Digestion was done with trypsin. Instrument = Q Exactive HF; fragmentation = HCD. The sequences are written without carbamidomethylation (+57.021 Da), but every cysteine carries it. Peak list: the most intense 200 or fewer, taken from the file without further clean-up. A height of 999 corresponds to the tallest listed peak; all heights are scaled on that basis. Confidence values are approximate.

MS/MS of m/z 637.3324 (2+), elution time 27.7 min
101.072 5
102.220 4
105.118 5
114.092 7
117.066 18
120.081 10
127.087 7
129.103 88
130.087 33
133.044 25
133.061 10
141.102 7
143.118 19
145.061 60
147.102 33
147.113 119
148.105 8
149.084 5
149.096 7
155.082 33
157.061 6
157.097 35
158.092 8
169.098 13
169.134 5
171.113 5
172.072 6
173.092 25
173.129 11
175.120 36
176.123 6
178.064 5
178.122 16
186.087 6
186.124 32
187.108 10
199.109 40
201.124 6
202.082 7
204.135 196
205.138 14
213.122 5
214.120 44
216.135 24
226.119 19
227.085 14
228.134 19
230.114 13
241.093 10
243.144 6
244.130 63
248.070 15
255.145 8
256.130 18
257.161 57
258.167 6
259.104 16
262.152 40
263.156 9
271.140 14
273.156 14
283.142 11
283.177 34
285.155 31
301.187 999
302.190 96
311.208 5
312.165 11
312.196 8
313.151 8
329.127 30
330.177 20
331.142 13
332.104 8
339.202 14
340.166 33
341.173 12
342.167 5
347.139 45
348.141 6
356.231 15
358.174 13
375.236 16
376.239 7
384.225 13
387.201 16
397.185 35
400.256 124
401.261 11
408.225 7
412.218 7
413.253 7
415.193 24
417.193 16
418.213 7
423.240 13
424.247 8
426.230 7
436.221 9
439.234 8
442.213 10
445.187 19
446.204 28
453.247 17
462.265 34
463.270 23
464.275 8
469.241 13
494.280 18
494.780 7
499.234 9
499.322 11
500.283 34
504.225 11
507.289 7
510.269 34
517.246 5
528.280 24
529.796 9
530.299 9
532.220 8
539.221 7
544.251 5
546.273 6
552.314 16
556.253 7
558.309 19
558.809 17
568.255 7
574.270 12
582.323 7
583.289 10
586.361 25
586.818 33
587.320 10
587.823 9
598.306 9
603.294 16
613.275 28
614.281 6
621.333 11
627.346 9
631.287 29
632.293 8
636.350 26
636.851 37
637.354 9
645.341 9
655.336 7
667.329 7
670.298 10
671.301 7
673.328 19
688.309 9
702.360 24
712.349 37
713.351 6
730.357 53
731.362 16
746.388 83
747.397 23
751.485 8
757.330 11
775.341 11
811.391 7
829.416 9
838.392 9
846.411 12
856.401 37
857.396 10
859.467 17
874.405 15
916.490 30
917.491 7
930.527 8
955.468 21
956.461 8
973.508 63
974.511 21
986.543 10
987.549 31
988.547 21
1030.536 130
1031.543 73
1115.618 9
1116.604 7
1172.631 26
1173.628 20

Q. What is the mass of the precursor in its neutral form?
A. Neutral mass = 2 × (m/z − 1.00728) = 1272.650 Da.

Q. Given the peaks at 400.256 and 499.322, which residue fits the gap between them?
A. Spacing 99.066 -> valine (V), residue mass 99.068.

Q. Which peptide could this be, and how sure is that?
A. SGVGGGICSVVPGK
Confidence: very high, 99%

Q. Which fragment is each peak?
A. 117.07 = a2+; 127.09 = int. PG-CO; 129.10 = y1-H2O+; 130.09 = y1-NH3+; 133.04 = imm C(cam); 143.12 = int. GI-CO; 145.06 = b2+; 147.11 = y1+; 155.08 = int. PG; 157.10 = int. GV; 171.11 = int. GI; 172.07 = int. GGG; 186.12 = y2-H2O+; 187.11 = y2-NH3+; 204.14 = y2+; 205.14 = y2+ 13C; 214.12 = int. GVG; 216.14 = a3+; 226.12 = b3-H2O+; 228.13 = int. GGI; 244.13 = b3+; 248.07 = int. CS; 271.14 = int. GVGG; 283.14 = b4-H2O+; 283.18 = y3-H2O+; 285.16 = int. GGGI; 301.19 = y3+; 302.19 = y3+ 13C; 329.13 = int. CSV-H2O; 330.18 = a5+; 331.14 = int. GIC; 340.17 = b5-H2O+; 341.17 = b5-H2O+ 13C; 347.14 = int. CSV; 348.14 = int. CSV 13C; 358.17 = b5+; 387.20 = a6+; 397.19 = b6-H2O+; 400.26 = y4+; 401.26 = y4+ 13C; 415.19 = b6+; 446.20 = int. CSVV; 499.32 = y5+; 500.28 = a7+; 510.27 = b7-H2O+; 528.28 = b7+; 586.36 = y6+; 670.30 = b8-H2O+; 671.30 = b8-H2O+ 13C; 688.31 = b8+; 746.39 = y7+; 747.40 = y7+ 13C; 757.33 = b9-H2O+; 775.34 = b9+; 846.41 = a10+; 856.40 = b10-H2O+; 859.47 = y8+; 874.41 = b10+; 916.49 = y9+; 917.49 = y9+ 13C; 955.47 = b11-H2O+; 973.51 = y10+; 974.51 = y10+ 13C; 1030.54 = y11+; 1031.54 = y11+ 13C